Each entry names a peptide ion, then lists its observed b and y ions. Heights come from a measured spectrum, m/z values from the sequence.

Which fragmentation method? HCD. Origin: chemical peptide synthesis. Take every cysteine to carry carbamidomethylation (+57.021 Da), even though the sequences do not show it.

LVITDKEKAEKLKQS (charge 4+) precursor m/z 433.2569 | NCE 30
106.050;40 = y(1)
213.160;300 = b(2)
234.108;80 = y(2)
362.203;70 = y(3)
402.235;30 = y(7)^2
435.245;40 = y(11)^3
466.282;60 = y(8)^2
468.928;290 = y(12)^3
475.287;60 = y(4)
506.623;920 = y(13)^3
530.803;50 = y(9)^2
539.645;350 = y(14)^3
542.318;30 = b(5)
564.319;30 = b(10)^2
594.851;210 = y(10)^2
603.382;40 = y(5)
652.364;280 = y(11)^2
702.888;1000 = y(12)^2
732.425;40 = y(6)
759.430;110 = y(13)^2
803.462;70 = y(7)
1060.600;20 = y(9)

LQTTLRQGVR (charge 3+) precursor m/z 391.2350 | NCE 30
175.119;130 = y(1)
242.150;70 = b(2)
308.188;30 = y(5)^2
331.209;30 = y(3)
364.730;40 = y(6)^2
415.254;90 = y(7)^2
459.267;60 = y(4)
465.778;1000 = y(8)^2
499.293;20 = b(9)^2
529.807;650 = y(9)^2
557.329;20 = b(5)
728.453;30 = y(6)

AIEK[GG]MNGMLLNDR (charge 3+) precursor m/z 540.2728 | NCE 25
175.119;100 = y(1)
185.128;350 = b(2)
259.140;70 = y(4)^2
290.146;70 = y(2)
314.171;70 = b(3)
315.682;130 = y(5)^2
381.202;40 = y(6)^2
401.200;20 = b(6)^2
404.189;490 = y(3)
429.711;20 = b(7)^2
466.735;20 = y(8)^2
495.231;30 = b(8)^2
517.273;1000 = y(4)
532.255;30 = y(9)^2
551.773;20 = b(9)^2
556.309;60 = b(4)
630.357;870 = y(5)
653.324;220 = y(10)^2
687.349;50 = b(5)
717.845;620 = y(11)^2
761.397;100 = y(6)
774.387;40 = y(12)^2
801.392;30 = b(6)
818.419;180 = y(7)
858.414;90 = b(7)
932.462;140 = y(8)
989.454;170 = b(8)
1063.502;140 = y(9)
1102.538;60 = b(9)

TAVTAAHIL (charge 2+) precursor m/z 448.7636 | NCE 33
132.102;30 = y(1)
173.092;1000 = b(2)
245.186;40 = y(2)
272.160;100 = b(3)
313.187;10 = y(6)^2
373.208;20 = b(4)
382.245;310 = y(3)
453.282;140 = y(4)
524.319;170 = y(5)
625.367;400 = y(6)
652.341;10 = b(7)
724.435;200 = y(7)
795.472;30 = y(8)

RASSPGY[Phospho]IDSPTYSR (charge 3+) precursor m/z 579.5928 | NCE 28
175.119;40 = y(1)
228.146;20 = b(2)
262.151;70 = y(2)
312.161;460 = y(5)^2
315.178;20 = b(3)
355.677;90 = y(6)^2
400.160;350 = b(7)^2
402.210;340 = b(4)
425.214;120 = y(3)
456.702;50 = b(8)^2
514.216;20 = b(9)^2
526.262;180 = y(4)
556.284;580 = b(6)
557.732;50 = b(10)^2
623.315;660 = y(5)
668.284;60 = y(11)^2
710.347;500 = y(6)
799.313;1000 = b(7)
825.374;710 = y(7)
912.398;140 = b(8)
938.458;130 = y(8)
1027.424;240 = b(9)
1114.456;120 = b(10)
1181.487;20 = y(9)

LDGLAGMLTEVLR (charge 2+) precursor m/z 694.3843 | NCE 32
175.119;80 = y(1)
229.118;150 = b(2)
286.140;520 = b(3)
288.203;40 = y(2)
387.271;60 = y(3)
399.224;40 = b(4)
470.261;20 = b(5)
516.314;70 = y(4)
617.362;230 = y(5)
658.323;30 = b(7)
730.446;340 = y(6)
861.486;190 = y(7)
918.508;1000 = y(8)
989.545;940 = y(9)
1102.629;50 = y(10)
1159.650;170 = y(11)
1274.677;120 = y(12)

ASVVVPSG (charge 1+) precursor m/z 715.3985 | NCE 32
159.076;20 = b(2)
163.071;20 = y(2)
258.145;380 = b(3)
260.124;640 = y(3)
357.213;1000 = b(4)
359.193;130 = y(4)
456.282;110 = b(5)

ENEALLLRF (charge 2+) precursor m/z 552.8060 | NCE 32
166.086;310 = y(1)
244.093;220 = b(2)
322.187;200 = y(2)
373.135;120 = b(3)
435.271;520 = y(3)
548.355;1000 = y(4)
557.257;50 = b(5)
661.440;870 = y(5)
732.477;720 = y(6)
861.519;430 = y(7)